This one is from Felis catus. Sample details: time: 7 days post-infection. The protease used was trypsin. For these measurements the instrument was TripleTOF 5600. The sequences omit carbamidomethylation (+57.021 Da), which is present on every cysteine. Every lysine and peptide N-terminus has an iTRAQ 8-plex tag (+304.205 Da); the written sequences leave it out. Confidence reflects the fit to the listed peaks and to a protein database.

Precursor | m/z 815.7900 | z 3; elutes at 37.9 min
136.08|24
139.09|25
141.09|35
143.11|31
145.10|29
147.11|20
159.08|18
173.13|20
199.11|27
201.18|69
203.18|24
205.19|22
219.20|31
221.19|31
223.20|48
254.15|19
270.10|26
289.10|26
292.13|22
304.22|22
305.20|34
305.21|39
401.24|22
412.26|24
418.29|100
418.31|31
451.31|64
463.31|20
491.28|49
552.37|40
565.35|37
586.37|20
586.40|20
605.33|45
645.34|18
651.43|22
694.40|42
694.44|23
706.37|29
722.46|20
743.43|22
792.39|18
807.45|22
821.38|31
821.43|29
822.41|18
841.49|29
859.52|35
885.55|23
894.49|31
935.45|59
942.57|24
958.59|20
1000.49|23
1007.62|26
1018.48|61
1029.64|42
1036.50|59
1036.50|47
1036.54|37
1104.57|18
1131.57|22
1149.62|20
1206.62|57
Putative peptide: LPAVSSVACGASVGYAVTK
Probability: 99%
Other contenders: -
PTMs: only the fixed ones
Monoisotopic mass: 2444.3559 Da
Share of listed intensity explained: 25%
Bond coverage: 10 of 18
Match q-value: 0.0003
From protein: RCC1-like domain-containing protein (RCC1, A0ABI7ZWZ1)
Location: 381-399
Order not fixed by the main ion series: P2-S6, C9-V13
Identified fragments:
mz,ion
418.29,b1
451.31,y1
1029.64,b8
552.37,y2
305.21,whole tag
859.52,b6
841.49,b6-H2O
289.10,internal ACG
136.08,imm Y
942.57,y6
885.55,y5
651.43,y3
722.46,y4
958.59,b7